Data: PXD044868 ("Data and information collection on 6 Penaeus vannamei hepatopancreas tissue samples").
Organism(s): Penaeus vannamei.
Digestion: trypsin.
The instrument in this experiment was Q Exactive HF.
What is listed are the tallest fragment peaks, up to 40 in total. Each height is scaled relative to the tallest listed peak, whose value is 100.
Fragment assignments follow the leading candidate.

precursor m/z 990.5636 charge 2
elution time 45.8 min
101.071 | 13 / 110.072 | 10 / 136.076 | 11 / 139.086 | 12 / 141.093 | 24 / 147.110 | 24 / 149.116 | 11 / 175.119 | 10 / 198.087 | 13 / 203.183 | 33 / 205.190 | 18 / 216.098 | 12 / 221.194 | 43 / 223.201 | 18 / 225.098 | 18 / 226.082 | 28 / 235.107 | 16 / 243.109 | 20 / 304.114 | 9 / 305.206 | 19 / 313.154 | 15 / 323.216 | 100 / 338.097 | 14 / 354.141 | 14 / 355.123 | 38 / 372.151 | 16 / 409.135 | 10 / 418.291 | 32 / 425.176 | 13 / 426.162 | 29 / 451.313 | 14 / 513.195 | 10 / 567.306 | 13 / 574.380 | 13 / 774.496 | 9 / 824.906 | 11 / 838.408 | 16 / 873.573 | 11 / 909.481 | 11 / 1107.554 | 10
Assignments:
418.29  b1
451.31  y1
574.38  b3
774.50  b5
873.57  b6
1107.55  y6
Interpretation: [iTRAQ8plex]-LGVTVVPDEEWK[iTRAQ8plex]
Match confidence: 70%
Close rivals: another sequence or form (30%)
Observed mass: 1979.113 Da